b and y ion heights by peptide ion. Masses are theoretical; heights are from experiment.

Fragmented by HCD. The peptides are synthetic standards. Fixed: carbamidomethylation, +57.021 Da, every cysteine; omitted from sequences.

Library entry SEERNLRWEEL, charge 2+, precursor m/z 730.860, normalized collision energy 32
132.102 : 165 <y_1+>
217.082 : 182 <b_2+>
443.230 : 167 <b_7++>
558.301 : 371 <y_8++>
600.791 : 323 <b_9++>
622.823 : 1000 <y_9++>
665.313 : 384 <b_10++>
959.495 : 217 <y_7+>

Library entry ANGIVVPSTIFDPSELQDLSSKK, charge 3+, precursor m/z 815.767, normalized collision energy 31
147.113 : 40 <y_1+>
186.087 : 235 <b_2+>
243.109 : 634 <b_3+>
275.208 : 33 <y_2+>
356.193 : 170 <b_4+>
362.240 : 51 <y_3+>
403.224 : 12 <y_7++>
449.272 : 111 <y_4+>
455.261 : 136 <b_5+>
554.330 : 22 <b_6+>
562.356 : 130 <y_5+>
567.804 : 10 <y_10++>
616.330 : 199 <y_11++>
673.844 : 35 <y_12++>
677.383 : 76 <y_6+>
747.378 : 52 <y_13++>
803.920 : 44 <y_14++>
805.441 : 76 <y_7+>
839.462 : 11 <b_9+>
854.444 : 73 <y_15++>
897.960 : 49 <y_16++>
918.525 : 93 <y_8+>
946.486 : 932 <y_17++>
996.020 : 204 <y_18++>
1045.554 : 60 <y_19++>
1047.568 : 46 <y_9+>
1134.600 : 61 <y_10+>
1214.642 : 30 <b_12+>
1231.653 : 1000 <y_11+>
1346.680 : 276 <y_12+>
1493.748 : 295 <y_13+>
1606.832 : 52 <y_14+>
1707.880 : 18 <y_15+>
1794.912 : 13 <y_16+>
1891.965 : 49 <y_17+>

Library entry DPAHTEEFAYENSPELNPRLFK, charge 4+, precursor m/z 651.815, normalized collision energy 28
147.113 : 373 <y_1+>
213.087 : 55 <b_2+>
294.181 : 73 <y_2+>
371.885 : 61 <y_9+++>
390.662 : 94 <b_7++>
464.196 : 287 <b_8++>
499.714 : 399 <b_9++>
508.798 : 52 <y_8++>
536.279 : 322 <y_13+++>
557.324 : 1000 <y_9++>
581.246 : 77 <b_10++>
600.840 : 531 <y_10++>
657.862 : 858 <y_11++>
660.419 : 214 <y_5+>
722.383 : 807 <y_12++>
780.316 : 437 <b_7+>
803.915 : 962 <y_13++>
839.433 : 189 <y_14++>
887.546 : 92 <y_7+>
927.384 : 353 <b_8+>
998.421 : 667 <b_9+>
1113.641 : 154 <y_9+>

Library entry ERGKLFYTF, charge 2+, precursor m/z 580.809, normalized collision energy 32
166.086 : 493 <y_1+>
267.134 : 1000 <y_2+>
286.151 : 81 <b_2+>
343.172 : 31 <b_3+>
366.214 : 128 <b_6++>
430.197 : 57 <y_3+>
447.745 : 177 <b_7++>
471.267 : 197 <b_4+>
498.269 : 258 <b_8++>
516.287 : 116 <y_8++>
584.352 : 388 <b_5+>
731.420 : 733 <b_6+>
875.466 : 29 <y_7+>
894.483 : 605 <b_7+>
995.531 : 61 <b_8+>

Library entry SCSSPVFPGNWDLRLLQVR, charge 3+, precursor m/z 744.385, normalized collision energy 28
175.119 : 63 <y_1+>
248.070 : 302 <b_2+>
335.102 : 64 <b_3+>
422.134 : 35 <b_4+>
449.303 : 41 <y_7++>
685.389 : 23 <y_11++>
733.915 : 455 <y_12++>
765.324 : 16 <b_7+>
807.449 : 256 <y_13++>
856.983 : 78 <y_14++>
905.510 : 1000 <y_15++>
949.026 : 226 <y_16++>
992.542 : 500 <y_17++>

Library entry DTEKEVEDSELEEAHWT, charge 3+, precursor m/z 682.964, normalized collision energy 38
120.066 : 193 <y_1+>
217.082 : 1000 <b_2+>
306.145 : 111 <y_2+>
346.124 : 41 <b_3+>
443.204 : 381 <y_3+>
443.209 : 381 <y_7++>
474.219 : 96 <b_4+>
514.241 : 121 <y_4+>
517.220 : 43 <b_9++>
603.262 : 376 <b_5+>
643.283 : 171 <y_5+>
702.330 : 261 <b_6+>
772.326 : 236 <y_6+>
831.373 : 122 <b_7+>
885.410 : 134 <y_7+>
946.400 : 141 <b_8+>
1033.432 : 74 <b_9+>
1162.475 : 80 <b_10+>

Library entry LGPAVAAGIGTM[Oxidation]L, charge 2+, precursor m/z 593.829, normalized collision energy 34
132.102 : 353 <y_1+>
171.113 : 132 <b_2+>
268.166 : 476 <b_3+>
279.137 : 1000 <y_2+>
339.203 : 565 <b_4+>
380.185 : 225 <y_3+>
437.206 : 247 <y_4+>
438.271 : 404 <b_5+>
509.308 : 265 <b_6+>
550.291 : 106 <y_5+>
580.345 : 242 <b_7+>
607.312 : 168 <y_6+>
637.367 : 399 <b_8+>
678.349 : 132 <y_7+>
749.386 : 165 <y_8+>
750.451 : 147 <b_9+>
807.472 : 70 <b_10+>
908.520 : 60 <b_11+>
1055.555 : 46 <b_12+>

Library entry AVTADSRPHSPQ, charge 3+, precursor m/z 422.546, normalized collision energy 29
147.076 : 157 <y_1+>
171.113 : 279 <b_2+>
244.129 : 1000 <y_2+>
272.160 : 19 <b_3+>
283.140 : 10 <y_5++>
331.161 : 191 <y_3+>
361.191 : 3 <y_6++>
404.707 : 183 <y_7++>
458.225 : 10 <b_5+>
462.220 : 75 <y_8++>
468.220 : 9 <y_4+>
497.739 : 132 <y_9++>
545.257 : 6 <b_6+>
548.263 : 653 <y_10++>
565.273 : 121 <y_5+>
597.797 : 29 <y_11++>
721.374 : 19 <y_6+>
808.406 : 79 <y_7+>
923.433 : 133 <y_8+>
994.470 : 27 <y_9+>
1095.518 : 5 <y_10+>

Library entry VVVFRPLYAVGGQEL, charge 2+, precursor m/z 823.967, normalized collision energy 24
132.102 : 49 <y_1+>
199.144 : 351 <b_2+>
261.145 : 229 <y_2+>
298.213 : 158 <b_3+>
389.203 : 103 <y_3+>
446.225 : 67 <y_4+>
487.795 : 20 <b_8++>
503.246 : 417 <y_5+>
523.313 : 161 <b_9++>
572.847 : 125 <b_10++>
601.382 : 533 <b_5+>
602.314 : 221 <y_6+>
629.869 : 68 <b_12++>
673.352 : 182 <y_7+>
675.364 : 42 <y_12++>
693.898 : 116 <b_13++>
698.435 : 8 <b_6+>
724.898 : 72 <y_13++>
758.420 : 448 <b_14++>
774.433 : 7 <y_14++>
811.519 : 190 <b_7+>
836.415 : 82 <y_8+>
949.499 : 3 <y_9+>
974.582 : 348 <b_8+>
1045.619 : 438 <b_9+>
1144.688 : 1000 <b_10+>
1201.709 : 208 <b_11+>
1258.731 : 174 <b_12+>
1349.721 : 100 <y_12+>
1386.789 : 241 <b_13+>
1448.790 : 110 <y_13+>
1515.832 : 15 <b_14+>